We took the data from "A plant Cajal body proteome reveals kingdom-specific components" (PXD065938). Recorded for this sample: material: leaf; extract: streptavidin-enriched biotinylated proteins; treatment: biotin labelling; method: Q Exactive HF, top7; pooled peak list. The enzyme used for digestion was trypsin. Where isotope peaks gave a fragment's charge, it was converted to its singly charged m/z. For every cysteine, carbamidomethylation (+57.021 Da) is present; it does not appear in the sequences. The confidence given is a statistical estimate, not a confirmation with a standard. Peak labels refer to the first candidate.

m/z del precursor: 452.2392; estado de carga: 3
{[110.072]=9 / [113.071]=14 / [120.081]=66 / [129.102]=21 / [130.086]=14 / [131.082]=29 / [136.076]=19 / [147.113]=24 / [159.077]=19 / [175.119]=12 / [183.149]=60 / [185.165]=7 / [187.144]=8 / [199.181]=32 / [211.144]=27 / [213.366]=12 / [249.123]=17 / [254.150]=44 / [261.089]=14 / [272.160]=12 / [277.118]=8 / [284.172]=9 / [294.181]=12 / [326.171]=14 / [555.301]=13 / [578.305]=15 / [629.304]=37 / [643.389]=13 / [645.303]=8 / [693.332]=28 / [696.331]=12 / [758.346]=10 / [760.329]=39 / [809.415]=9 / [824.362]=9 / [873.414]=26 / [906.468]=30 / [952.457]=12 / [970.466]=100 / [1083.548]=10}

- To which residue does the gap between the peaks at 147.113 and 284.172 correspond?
  The gap comes to 137.059. The residue that fits is histidine (H), residue mass 137.059.

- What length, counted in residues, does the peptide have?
  12 amino acid residues.

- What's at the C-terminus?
  It is lysine (K).

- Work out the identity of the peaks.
  y1 = 147.113, y2 = 284.172, y5 = 645.303, y6 = 760.329, y7 = 873.414, y8 = 970.466, y9 = 1083.548, b2 = 159.077, b3 = 272.160, y1-H2O = 129.102, y1-NH3 = 130.086, y6-CH4SO = 696.331, y7-CH4SO = 809.415, y8-CH4SO = 906.468, y8-H2O = 952.457, b3-H2O = 254.150, a2 = 131.082, internal IP-CO = 183.149, internal IP = 211.144, internal PLD = 326.171, Imm-H = 110.072

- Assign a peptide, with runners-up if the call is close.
  GTIIPLDDM[Oxidation]VHK
Assignment confidence: 99%

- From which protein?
  Benzyl alcohol O-benzoyltransferase (HSR201, Q8GT20, Nicotiana tabacum), residues 226 to 237 (other genes whose proteins hold it: 1).